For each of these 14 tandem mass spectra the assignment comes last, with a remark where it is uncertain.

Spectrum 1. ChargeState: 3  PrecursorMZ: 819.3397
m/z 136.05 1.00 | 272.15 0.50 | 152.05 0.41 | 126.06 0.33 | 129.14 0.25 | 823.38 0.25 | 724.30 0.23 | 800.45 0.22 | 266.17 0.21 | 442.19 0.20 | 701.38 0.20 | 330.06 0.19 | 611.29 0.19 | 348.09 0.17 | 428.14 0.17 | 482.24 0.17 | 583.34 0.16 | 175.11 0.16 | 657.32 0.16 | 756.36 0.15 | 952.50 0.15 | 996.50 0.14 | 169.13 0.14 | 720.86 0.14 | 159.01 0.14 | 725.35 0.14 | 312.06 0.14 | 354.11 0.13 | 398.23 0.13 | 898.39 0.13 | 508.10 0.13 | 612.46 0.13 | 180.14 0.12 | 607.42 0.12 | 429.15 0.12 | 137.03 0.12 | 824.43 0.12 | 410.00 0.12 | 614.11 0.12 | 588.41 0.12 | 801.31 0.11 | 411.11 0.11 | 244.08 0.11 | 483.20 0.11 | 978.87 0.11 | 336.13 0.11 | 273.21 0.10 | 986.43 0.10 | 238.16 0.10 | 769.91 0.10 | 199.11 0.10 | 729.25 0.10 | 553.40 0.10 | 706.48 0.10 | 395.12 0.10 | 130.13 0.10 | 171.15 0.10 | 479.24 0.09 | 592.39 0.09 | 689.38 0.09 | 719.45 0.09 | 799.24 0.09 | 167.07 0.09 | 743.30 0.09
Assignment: not identified

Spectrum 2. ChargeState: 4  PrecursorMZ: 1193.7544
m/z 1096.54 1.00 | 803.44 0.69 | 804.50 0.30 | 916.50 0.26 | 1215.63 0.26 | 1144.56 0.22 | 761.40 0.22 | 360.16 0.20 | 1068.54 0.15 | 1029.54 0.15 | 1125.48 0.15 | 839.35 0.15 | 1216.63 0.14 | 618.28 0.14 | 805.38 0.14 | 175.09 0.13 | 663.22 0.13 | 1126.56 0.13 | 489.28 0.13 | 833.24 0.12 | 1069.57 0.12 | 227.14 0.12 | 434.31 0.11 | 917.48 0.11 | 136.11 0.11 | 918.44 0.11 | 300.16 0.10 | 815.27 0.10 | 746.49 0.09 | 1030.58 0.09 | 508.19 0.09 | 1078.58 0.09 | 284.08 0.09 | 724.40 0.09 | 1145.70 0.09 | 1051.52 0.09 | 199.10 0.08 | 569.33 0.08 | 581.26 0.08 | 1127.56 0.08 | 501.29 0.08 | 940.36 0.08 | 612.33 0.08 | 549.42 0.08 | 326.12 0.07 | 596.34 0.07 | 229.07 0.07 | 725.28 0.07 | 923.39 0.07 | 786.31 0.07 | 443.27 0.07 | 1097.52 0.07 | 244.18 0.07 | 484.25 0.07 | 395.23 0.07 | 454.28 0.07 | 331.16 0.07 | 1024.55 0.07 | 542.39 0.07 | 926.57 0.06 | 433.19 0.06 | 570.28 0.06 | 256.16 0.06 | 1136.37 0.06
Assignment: unidentified

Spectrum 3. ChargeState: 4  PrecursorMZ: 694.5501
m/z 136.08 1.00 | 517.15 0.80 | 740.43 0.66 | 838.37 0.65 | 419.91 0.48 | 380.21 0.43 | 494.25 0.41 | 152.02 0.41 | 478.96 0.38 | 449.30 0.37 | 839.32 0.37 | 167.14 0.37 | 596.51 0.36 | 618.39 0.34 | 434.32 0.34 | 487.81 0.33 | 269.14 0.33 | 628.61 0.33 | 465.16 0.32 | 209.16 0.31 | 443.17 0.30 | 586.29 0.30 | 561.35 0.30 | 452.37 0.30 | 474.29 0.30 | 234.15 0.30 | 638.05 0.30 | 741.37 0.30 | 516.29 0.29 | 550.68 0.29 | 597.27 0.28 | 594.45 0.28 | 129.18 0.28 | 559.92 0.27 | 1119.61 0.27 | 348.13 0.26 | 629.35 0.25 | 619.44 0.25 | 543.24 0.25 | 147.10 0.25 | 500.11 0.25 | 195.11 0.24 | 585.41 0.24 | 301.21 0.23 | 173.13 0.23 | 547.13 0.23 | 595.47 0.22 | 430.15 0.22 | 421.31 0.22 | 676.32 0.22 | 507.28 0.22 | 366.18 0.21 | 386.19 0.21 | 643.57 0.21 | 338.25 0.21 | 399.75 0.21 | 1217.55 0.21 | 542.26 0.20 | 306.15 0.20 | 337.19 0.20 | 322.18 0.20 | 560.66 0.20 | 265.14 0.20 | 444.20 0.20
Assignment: GAHAHSGPTSAGSSSVPS[Phospho]PGQPGS[Phospho]PSVSK, low, 40% or GAHAHSGPTSAGSSS[Phospho]VPSPGQPGS[Phospho]PSVSK, very low, 15% or GAHAHSGPT[Phospho]SAGSSSVPSPGQPGS[Phospho]PSVSK, very low, 10% or GAHAHSGPTSAGSSSVPS[Phospho]PGQPGSPS[Phospho]VSK, very low, 5% or anything else, very low, 30%
These differ only in where the modification sits.
Fragment annotation for the leading candidate: b2 129.18, y1 147.10, y3^2+ 167.14, y2 234.15, y7-98^2+ 322.18, b4 337.19, b10^2+ 452.37, b5 474.29, b11^2+ 487.81, b12^2+ 516.29, y5 517.15, b6-18 543.24, b13^2+ 559.92, b6 561.35, y6-98 586.29, b14-18^2+ 594.45, b7 618.39, b15-18^2+ 638.05, y8-98 740.43, y8 838.37, y8 13C 839.32

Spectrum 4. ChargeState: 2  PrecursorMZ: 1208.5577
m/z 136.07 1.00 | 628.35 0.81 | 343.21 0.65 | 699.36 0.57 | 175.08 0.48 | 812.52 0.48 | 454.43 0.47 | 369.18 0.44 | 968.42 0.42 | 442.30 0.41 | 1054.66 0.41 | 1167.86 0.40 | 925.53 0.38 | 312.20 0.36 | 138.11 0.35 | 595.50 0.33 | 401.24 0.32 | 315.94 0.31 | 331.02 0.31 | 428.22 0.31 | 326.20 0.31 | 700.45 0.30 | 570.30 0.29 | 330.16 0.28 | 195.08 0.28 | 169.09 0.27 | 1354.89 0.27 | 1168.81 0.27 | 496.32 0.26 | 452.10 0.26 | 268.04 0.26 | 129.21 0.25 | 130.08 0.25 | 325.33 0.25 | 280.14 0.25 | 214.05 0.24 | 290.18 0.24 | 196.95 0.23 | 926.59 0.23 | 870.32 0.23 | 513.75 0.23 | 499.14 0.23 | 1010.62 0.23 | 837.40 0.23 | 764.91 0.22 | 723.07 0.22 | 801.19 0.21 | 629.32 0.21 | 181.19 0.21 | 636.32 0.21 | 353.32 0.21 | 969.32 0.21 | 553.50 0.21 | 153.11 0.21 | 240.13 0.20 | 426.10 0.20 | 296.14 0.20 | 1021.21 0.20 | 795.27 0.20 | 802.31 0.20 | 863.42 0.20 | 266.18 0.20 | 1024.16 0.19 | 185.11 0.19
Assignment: TALPTSGSS[Phospho]T[Phospho]GELELLAGEVPAR, very low, 15% or TALPTSGS[Phospho]S[Phospho]TGELELLAGEVPAR, very low, 10% or T[Phospho]ALPTSGSS[Phospho]TGELELLAGEVPAR, very low, 10% or T[Phospho]ALPTS[Phospho]GSSTGELELLAGEVPAR, very low, 5% or anything else, low, 60%
These differ only in where the modification sits.
Fragment annotation for the leading candidate: y1 175.08, y3-17 326.20, y3 343.21, y4 442.30, y6 or b7 628.35, y7 699.36, y7 13C 700.45, y8 812.52, y9 925.53, y9 13C 926.59, y19-98^2+ 968.42, y10 1054.66, y11 1167.86, y11 13C 1168.81

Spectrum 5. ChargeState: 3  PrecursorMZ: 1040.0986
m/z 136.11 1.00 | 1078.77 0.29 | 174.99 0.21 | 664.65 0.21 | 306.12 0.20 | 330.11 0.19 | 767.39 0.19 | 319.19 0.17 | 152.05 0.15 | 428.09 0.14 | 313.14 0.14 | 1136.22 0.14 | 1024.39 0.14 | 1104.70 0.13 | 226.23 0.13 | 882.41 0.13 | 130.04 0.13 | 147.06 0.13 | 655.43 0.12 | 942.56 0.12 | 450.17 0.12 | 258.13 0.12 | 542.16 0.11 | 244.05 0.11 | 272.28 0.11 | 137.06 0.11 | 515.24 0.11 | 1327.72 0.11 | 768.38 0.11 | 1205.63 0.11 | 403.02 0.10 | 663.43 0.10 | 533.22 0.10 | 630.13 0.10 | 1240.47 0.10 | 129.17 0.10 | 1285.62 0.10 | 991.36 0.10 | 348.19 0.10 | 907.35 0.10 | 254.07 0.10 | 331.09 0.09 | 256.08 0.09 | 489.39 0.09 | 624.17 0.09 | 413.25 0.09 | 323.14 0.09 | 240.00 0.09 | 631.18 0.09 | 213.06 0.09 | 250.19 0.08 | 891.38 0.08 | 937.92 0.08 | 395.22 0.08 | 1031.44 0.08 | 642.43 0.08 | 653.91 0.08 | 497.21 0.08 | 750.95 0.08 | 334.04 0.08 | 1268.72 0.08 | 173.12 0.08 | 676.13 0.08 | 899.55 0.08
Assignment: unidentified

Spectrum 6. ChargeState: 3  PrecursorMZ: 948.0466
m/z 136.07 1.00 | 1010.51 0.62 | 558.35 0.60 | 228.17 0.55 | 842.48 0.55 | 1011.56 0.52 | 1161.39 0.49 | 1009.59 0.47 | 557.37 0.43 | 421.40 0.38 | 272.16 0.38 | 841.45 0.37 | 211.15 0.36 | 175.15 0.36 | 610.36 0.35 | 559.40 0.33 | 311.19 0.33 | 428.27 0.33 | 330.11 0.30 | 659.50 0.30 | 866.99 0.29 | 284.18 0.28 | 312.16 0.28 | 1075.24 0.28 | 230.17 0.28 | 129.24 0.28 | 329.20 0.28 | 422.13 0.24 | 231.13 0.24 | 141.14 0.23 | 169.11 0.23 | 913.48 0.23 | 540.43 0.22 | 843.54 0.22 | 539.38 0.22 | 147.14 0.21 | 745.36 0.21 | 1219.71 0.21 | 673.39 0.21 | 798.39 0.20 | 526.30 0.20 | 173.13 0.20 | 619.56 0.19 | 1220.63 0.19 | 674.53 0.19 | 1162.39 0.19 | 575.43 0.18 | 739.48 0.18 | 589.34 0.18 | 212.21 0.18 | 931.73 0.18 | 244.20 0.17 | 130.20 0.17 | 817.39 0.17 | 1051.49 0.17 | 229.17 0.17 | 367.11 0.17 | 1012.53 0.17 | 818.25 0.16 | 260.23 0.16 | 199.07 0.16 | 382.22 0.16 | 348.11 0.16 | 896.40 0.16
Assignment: no reliable match

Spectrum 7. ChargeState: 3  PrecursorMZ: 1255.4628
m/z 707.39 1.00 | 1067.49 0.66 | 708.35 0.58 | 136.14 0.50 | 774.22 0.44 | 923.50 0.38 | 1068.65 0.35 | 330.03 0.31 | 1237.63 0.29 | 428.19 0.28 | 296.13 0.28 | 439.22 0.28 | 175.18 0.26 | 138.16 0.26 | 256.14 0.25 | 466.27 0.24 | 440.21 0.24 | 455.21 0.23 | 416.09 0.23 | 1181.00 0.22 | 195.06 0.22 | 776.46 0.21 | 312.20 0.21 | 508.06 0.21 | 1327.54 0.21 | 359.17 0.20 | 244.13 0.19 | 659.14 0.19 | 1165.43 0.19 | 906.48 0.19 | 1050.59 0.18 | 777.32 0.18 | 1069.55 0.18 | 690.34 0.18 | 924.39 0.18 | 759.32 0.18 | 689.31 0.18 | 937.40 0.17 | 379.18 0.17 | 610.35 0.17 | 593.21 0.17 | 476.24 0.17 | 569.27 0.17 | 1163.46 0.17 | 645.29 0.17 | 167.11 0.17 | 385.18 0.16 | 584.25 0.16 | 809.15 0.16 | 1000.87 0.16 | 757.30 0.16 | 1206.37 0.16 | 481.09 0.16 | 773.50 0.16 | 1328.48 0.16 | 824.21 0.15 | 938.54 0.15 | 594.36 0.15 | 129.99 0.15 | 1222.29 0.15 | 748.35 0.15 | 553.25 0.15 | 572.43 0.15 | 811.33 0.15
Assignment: no reliable match

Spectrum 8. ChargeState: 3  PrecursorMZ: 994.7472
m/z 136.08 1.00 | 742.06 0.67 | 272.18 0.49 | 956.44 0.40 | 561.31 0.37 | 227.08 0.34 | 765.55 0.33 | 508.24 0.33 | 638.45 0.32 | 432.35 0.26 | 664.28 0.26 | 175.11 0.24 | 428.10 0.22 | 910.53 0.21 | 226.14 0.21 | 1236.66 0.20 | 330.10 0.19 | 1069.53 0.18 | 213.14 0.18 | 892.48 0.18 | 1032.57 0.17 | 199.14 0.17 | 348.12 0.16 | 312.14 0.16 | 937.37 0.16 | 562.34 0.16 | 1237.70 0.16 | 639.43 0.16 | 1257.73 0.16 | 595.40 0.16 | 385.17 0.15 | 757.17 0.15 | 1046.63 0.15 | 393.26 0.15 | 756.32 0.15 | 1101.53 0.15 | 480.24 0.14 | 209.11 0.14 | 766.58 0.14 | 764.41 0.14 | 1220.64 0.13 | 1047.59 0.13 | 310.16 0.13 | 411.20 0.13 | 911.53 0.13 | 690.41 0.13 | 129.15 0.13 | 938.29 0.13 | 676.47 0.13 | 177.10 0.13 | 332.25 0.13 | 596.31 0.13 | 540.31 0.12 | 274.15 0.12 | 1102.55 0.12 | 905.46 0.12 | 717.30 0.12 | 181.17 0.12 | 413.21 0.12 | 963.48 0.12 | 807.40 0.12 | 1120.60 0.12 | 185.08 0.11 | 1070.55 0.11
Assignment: SALVHSSVETYT[Phospho]PPDTSS[Phospho]ASEDEGSLR, low, 55% or SALVHSSVETYT[Phospho]PPDT[Phospho]SSASEDEGSLR, very low, 10% or SALVHSSVETYT[Phospho]PPDTS[Phospho]SASEDEGSLR, very low, 10% or SALVHSSVET[Phospho]YTPPDTSS[Phospho]ASEDEGSLR, very low, 10% or anything else, very low, 15%
These differ only in where the modification sits.
Protein: Disco-interacting protein 2 homolog A (Dip2a, Q8BWT5); Organism: Mus musculus
Fragment annotation for the leading candidate: immonium Y 136.08, y1 175.11, b3 272.18, y4 432.35, b5 508.24, y5 561.31, y5 13C 562.34, b6 595.40, y6 676.47, y13^2+ 717.30, y15-98^2+ or y14^2+ 765.55, y8 or b9-18 892.48, b9 910.53, b9 13C 911.53, y17-98^2+ 937.37, y9 963.48, y10-98 1032.57, y19^2+ 1101.53, y12-98 1220.64, y23-98^2+ or b12-98 1257.73

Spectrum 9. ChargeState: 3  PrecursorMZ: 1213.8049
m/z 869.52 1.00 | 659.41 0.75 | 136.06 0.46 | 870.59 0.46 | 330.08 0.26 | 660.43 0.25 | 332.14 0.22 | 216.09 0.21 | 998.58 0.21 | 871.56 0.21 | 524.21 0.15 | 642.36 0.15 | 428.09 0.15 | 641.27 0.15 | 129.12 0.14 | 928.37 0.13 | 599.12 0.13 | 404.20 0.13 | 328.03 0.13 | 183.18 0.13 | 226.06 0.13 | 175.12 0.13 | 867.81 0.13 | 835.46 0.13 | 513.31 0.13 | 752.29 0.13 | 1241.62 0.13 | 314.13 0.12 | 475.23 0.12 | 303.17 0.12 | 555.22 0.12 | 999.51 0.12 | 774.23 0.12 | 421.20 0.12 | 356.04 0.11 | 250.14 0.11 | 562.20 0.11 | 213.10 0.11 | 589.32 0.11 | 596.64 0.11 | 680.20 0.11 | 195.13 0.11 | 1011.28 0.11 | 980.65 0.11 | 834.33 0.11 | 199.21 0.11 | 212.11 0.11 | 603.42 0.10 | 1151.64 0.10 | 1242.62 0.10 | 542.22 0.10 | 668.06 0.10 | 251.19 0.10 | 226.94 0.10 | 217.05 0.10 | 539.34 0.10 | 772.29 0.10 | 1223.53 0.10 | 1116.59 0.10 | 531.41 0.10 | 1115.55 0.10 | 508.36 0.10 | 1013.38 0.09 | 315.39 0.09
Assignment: no reliable match

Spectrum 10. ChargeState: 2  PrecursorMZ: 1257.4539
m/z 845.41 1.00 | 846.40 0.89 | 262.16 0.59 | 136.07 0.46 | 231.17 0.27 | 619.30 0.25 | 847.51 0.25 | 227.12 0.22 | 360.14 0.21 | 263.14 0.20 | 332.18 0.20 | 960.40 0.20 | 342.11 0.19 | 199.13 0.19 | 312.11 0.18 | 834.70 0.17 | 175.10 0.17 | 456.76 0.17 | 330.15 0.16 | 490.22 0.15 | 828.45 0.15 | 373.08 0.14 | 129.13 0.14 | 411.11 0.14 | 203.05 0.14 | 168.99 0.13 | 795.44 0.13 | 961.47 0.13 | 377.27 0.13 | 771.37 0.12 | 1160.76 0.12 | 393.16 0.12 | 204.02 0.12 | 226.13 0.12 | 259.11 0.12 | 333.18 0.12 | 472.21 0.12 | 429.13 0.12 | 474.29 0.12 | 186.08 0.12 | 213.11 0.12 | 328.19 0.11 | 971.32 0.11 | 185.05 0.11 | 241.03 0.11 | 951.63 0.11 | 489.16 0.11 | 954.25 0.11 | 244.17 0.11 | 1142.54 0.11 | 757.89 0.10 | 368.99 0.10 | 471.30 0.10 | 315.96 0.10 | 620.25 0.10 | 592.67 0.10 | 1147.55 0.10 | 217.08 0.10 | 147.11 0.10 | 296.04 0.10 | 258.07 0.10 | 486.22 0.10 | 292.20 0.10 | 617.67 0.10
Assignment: TEEESETES[Phospho]EGS[Phospho]VDPEELDSR, low, 40% or TEEES[Phospho]ETESEGS[Phospho]VDPEELDSR, very low, 20% or TEEESET[Phospho]ESEGS[Phospho]VDPEELDSR, very low, 15% or TEEES[Phospho]ETES[Phospho]EGSVDPEELDSR, very low, 10%
These differ only in where the modification sits.
Protein: Translation initiation factor eIF2B subunit epsilon (Eif2b5, Q8CHW4); Organism: Mus musculus
Fragment annotation for the leading candidate: y1 175.10, a2 203.05, b2-18 213.11, b2 231.17, y2-18 244.17, y2 262.16, a3 332.18, b3-18 342.11, b3 360.14, y3 377.27, y4-18 472.21, b4 489.16, y4 490.22, y5 619.30, y5 13C 620.25, y7 845.41, y8 960.40, y8 13C 961.47, y19^2+ 1142.54

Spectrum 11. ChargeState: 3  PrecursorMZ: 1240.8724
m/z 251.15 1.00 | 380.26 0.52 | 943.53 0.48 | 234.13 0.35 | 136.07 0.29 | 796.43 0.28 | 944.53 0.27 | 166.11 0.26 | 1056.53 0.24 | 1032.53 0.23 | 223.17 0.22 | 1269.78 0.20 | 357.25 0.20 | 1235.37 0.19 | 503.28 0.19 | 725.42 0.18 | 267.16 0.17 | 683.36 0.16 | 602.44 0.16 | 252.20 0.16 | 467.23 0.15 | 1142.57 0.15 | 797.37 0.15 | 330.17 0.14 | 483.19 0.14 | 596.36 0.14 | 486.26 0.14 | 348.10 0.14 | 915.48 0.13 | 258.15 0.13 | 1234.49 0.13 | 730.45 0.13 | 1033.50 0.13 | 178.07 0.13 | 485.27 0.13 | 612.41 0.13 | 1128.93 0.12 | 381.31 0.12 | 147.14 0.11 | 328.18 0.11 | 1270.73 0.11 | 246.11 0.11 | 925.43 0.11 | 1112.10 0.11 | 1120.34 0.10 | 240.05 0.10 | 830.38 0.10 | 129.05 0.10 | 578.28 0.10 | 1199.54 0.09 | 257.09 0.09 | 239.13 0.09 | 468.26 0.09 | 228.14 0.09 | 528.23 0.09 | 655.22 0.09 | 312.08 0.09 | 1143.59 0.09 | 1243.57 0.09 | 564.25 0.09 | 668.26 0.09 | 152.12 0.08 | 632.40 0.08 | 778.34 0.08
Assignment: unassigned

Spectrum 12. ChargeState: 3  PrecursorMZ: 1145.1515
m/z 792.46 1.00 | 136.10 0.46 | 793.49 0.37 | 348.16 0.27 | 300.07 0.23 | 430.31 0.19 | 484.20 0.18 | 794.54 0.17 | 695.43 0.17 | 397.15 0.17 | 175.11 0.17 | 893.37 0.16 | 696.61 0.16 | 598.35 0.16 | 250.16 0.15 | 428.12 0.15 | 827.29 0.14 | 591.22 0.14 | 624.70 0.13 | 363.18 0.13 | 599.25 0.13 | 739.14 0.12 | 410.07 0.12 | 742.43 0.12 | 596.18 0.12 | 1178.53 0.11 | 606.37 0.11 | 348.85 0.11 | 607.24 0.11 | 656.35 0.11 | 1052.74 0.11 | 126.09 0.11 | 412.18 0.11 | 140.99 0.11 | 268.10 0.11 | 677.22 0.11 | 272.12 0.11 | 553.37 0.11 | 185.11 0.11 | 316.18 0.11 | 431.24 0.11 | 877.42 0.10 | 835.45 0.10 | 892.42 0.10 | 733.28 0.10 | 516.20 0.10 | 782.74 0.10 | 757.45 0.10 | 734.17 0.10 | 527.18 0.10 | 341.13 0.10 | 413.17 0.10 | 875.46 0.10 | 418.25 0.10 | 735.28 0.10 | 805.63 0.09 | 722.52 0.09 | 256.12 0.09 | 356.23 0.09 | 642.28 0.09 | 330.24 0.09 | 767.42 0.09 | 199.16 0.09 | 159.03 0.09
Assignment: none found

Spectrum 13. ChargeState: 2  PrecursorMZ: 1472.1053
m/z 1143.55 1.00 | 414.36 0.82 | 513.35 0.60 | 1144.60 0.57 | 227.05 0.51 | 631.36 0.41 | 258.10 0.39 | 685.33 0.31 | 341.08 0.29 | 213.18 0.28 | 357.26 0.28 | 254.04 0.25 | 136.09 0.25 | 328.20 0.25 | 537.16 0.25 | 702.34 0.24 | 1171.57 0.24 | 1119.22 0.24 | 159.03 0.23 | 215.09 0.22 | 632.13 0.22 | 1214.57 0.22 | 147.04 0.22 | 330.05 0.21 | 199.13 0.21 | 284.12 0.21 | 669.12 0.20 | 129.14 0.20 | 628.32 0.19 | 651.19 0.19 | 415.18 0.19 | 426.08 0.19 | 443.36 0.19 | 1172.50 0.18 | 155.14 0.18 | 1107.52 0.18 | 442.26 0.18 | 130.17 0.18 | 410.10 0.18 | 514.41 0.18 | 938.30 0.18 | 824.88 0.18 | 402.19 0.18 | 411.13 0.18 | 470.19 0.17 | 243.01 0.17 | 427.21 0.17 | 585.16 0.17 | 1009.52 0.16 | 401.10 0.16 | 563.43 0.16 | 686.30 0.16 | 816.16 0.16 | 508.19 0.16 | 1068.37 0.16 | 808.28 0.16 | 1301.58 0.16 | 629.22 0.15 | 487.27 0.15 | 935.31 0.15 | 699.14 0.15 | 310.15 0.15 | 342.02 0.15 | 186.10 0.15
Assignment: WVDSS[Phospho]PENSGSDWDSAPETMGDVGPLK, low, 40% or WVDS[Phospho]SPENSGSDWDSAPETMGDVGPLK, very low, 20% or WVDSSPENSGS[Phospho]DWDSAPETMGDVGPLK, very low, 15% or WVDSSPENS[Phospho]GSDWDSAPETMGDVGPLK, very low, 10% or anything else, very low, 15%
These differ only in where the modification sits.
Protein: Uncharacterized protein C6orf47 homolog (D17h6s53e, Q9Z1R4); Organism: Mus musculus
Fragment annotation for the leading candidate: y1-18 129.14, y1 147.04, a2 258.10, y3 357.26, b3 401.10, y4 414.36, y4 13C 415.18, b4-18 470.19, y5 513.35, y5 13C 514.41, y6 628.32, y7 685.33, y7 13C 686.30, y11 1143.55, y11 13C 1144.60, y12 1214.57, y13 1301.58

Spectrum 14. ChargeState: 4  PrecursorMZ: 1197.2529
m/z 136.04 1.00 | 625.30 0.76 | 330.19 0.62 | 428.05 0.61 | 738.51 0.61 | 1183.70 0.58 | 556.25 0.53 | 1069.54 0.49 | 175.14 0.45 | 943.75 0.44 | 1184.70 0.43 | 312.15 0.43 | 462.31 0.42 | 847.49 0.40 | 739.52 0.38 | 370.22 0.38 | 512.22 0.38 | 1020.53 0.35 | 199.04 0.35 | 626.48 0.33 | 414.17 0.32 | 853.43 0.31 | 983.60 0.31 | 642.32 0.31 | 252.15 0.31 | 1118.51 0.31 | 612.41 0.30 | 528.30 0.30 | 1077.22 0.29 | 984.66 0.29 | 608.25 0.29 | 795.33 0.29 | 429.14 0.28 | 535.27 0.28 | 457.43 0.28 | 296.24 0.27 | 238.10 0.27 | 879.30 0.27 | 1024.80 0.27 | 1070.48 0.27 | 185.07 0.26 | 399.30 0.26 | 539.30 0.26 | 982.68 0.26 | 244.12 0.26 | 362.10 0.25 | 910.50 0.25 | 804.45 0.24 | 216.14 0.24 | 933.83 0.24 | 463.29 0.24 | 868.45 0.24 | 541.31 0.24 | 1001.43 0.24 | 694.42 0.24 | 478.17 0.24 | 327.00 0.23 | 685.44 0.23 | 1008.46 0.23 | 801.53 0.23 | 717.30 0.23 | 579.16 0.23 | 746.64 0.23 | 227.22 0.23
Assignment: not identified

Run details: Source species: Mus musculus. What were the spectra measured on? Orbitrap Fusion Lumos. Expect fragment mass errors of up to 0.5 m/z.